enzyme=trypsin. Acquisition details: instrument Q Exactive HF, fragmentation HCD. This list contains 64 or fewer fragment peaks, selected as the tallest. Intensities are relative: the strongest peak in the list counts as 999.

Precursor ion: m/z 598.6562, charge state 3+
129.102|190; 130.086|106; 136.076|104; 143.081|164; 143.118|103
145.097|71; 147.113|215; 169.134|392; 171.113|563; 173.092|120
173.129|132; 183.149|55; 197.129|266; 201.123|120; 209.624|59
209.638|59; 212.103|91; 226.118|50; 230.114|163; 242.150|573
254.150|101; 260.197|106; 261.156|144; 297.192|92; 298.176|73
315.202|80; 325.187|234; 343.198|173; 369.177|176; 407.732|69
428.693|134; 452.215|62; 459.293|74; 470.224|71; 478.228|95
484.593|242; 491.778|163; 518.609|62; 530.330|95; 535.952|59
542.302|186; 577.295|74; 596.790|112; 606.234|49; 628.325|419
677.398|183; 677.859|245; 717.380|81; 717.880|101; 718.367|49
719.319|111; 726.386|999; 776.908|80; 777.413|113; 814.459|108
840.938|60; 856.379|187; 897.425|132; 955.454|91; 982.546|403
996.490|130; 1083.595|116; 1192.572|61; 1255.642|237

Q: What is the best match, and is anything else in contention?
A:
- LGATPVGDTPAHFAAQIK: 99%

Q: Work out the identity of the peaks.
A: 726.386 y14^2; 242.150 b3; 171.113 b2; 628.325 y12^2; 982.546 y9; 169.134 internal PV-CO; 197.129 internal PV; 677.859 y13^2; 1255.642 y12; 325.187 b4-H2O; 147.113 y1; 129.102 y1-H2O; 542.302 y10^2; 677.398 y6; 369.177 internal PVGD; 343.198 b4; 143.081 internal AA; 230.114 internal GAT; 491.778 y9^2; 173.092 internal AT; 1083.595 y10; 777.413 y15^2 13C; 814.459 y7; 260.197 y2; 130.086 y1-NH3; 143.118 a2; 717.880 y14-H2O^2 13C; 254.150 internal PVG; 530.330 y5; 212.103 internal GAT-H2O; 717.380 y14-H2O^2; 315.202 a4; 776.908 y15^2; 459.293 y4; 298.176 internal TPV; 470.224 internal PVGDT; 145.097 internal AT-CO; 407.732 y7^2; 840.938 y17^2

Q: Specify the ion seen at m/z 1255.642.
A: m/z 1255.642, ion y12, the last 12 residues (GDTPAHFAAQIK), charge 1+.

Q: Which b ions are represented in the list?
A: b2, b3 and b4.